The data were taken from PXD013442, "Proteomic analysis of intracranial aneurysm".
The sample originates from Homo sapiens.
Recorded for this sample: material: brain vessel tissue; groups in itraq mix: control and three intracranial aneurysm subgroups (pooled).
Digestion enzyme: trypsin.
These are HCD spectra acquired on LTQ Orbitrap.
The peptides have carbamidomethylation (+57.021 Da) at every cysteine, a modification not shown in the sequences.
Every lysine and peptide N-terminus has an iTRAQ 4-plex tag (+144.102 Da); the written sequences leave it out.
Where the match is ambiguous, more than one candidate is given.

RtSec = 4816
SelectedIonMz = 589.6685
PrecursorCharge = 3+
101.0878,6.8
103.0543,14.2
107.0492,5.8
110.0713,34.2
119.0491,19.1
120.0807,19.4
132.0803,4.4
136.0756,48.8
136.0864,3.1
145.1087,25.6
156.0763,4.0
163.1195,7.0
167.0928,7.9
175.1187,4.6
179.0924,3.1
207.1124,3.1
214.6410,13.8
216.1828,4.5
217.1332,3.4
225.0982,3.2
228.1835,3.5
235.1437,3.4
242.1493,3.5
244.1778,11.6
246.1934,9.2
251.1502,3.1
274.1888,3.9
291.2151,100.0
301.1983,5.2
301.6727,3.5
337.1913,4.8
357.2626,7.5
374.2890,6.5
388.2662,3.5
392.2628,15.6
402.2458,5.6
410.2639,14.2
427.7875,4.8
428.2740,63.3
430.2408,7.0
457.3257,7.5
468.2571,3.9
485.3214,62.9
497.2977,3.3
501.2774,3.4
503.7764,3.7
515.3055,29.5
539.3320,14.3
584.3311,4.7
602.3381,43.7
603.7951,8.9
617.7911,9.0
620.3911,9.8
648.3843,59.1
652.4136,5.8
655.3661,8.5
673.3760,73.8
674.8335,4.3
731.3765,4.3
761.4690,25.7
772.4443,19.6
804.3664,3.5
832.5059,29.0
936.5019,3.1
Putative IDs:
1) VIQYLAYVASSHK: 99%
Modified residues: only the fixed ones | Monoisotopic mass: 1765.9970 Da | Bonds covered: 12 of 12 | Taxon: Homo sapiens | Neutral mass: 1765.984 Da | Order not shown by the fragments: none
What each peak is: y1 at 291.22 | y5 at 673.38 | y2 at 428.27 | b3 at 485.32 | b4 at 648.38 | imm. Y at 136.08 | y4 at 602.34 | imm. H at 110.07 | y3 at 515.31 | b6 at 832.51 | b5 at 761.47 | whole tag at 145.11 | y6 at 772.44 | y2-H2O at 410.26 | y2(2+) at 214.64 | b1 at 244.18 | a4 at 620.39 | y5-H2O at 655.37 | b2 at 357.26 | a3 at 457.33 | y5(2+) at 337.19 | y4-H2O at 584.33 | a1 at 216.18 | y7(2+) at 468.26 | y1-NH3 at 274.19 | y8(2+) at 503.78 | internal-IQ at 242.15 | y4(2+) at 301.67 | y3-H2O at 497.30 | internal-SH at 225.10